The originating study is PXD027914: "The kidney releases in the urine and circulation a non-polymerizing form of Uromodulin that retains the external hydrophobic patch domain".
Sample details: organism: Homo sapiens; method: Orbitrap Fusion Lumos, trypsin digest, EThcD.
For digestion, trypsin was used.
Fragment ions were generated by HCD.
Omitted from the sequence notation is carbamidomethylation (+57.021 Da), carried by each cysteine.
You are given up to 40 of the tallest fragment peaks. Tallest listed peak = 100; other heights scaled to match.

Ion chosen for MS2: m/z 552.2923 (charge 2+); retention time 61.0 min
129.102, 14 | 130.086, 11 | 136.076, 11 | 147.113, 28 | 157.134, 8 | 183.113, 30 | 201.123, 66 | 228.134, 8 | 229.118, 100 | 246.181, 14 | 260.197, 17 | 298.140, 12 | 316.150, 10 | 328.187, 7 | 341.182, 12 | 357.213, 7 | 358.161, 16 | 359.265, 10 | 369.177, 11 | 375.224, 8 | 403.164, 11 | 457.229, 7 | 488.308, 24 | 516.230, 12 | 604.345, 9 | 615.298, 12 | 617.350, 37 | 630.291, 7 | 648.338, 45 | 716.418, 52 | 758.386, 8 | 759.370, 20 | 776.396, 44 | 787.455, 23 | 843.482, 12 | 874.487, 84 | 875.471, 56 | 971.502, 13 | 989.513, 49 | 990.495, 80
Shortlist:
#1 IDVQCLEVK, probability 99%
PTMs: only the fixed ones
Calculated mass: 1102.5692 Da
Precursor error: +0.7 ppm
Explained intensity: 55%
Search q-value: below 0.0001
Neutral mass: 1102.570 Da
Identified fragments: y(1)-H2O (129.10), y(1)-NH3 (130.09), y(1) (147.11), a(2) (201.12), VQ internal (228.13), b(2) (229.12), y(2) (246.18), b(3) (328.19), y(3)-H2O (357.21), y(3) (375.22), CLE internal (403.16), y(4) (488.31), y(5) (648.34), y(6)-H2O (758.39), y(6)-NH3 (759.37), y(6) (776.40), y(7) (875.47), y(8) (990.50)
Probable co-eluting peptide: LDSAVEEVIK, 2+, precursor 551.80. Ions: y(2) (260.20), b(3) (316.15), y(3) (359.27), b(6) (615.30), y(5) (617.35), y(6) (716.42), y(7) (787.46), y(8) (874.49), y(9) (989.51)